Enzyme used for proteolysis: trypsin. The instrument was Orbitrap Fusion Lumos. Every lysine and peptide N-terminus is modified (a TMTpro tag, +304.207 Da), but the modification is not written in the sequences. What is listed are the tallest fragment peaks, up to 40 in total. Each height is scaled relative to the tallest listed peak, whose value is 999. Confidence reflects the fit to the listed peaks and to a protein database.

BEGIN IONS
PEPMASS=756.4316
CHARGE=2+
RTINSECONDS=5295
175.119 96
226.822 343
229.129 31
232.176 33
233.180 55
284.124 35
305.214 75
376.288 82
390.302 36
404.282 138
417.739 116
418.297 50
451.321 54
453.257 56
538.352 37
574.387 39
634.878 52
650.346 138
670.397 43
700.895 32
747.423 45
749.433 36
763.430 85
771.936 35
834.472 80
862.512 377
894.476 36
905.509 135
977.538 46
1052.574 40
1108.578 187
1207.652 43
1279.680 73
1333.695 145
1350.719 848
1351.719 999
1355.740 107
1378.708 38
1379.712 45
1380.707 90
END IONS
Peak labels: y8 862.512, y10 1108.578, b1 404.282, b3 650.346, b6 905.509, y1 175.119, b4 763.430, a1 376.288, b5 834.472, whole tag 305.214, y9 977.538, p-H2O++ 747.423, b7 1052.574, y7 749.433, y2-NH3 229.129
Best hit: VMDLAAFTLAR
Confidence: 0.99
Modifications: only the fixed ones; Molecular formula: C62[13C]7H115N15[15N]2O18S; Intensity explained: 32%; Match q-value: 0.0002